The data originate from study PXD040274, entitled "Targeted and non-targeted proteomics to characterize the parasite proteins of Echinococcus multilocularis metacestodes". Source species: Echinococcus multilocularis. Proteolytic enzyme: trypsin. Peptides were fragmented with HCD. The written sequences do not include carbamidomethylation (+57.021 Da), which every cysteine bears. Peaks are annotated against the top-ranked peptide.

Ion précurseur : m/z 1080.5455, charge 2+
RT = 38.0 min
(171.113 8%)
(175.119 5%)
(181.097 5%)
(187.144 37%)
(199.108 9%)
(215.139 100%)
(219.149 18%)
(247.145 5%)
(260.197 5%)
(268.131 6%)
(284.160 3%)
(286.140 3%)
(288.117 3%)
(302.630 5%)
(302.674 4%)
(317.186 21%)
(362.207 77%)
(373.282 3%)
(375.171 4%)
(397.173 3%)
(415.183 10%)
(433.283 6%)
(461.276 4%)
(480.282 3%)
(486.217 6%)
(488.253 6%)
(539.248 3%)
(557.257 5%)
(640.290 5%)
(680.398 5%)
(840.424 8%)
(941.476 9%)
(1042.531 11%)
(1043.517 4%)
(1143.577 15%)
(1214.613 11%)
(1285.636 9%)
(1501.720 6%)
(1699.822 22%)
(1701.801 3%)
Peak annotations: int. PT-CO at 171.113 | int. PT-H2O at 181.097 | a(2) at 187.144 | int. PT at 199.108 | b(2) at 215.139 | int. FV-CO at 219.149 | int. FV at 247.145 | y(2) at 260.197 | int. PTS-H2O at 268.131 | int. PTS at 286.140 | int. SEA at 288.117 | b(3) at 362.207 | y(3) at 373.282 | int. PTSE at 415.183 | a(4) at 433.283 | b(4) at 461.276 | int. PTSEA at 486.217 | int. PTSEAA at 557.257 | y(6) at 680.398 | y(7) at 840.424 | y(8) at 941.476 | y(9) at 1042.531 | y(10) at 1143.577 | y(11) at 1214.613 | y(12) at 1285.636 | y(14) at 1501.720 | y(16) at 1699.822
Suggested sequence: TLFVPTSEAATTTCGSYLLK
Reliability: 99%
Close rivals: none in contention
Chemical formula: C96H154N22O32S | Calculated monoisotopic mass: 2159.0820 Da | Mass error: -2.6 ppm | Bond coverage: 13 of 19 | Species: Echinococcus multilocularis | Residues the ladder does not order: T1-L2, P5-T6, S7-E8, G15-Y17, L19-K20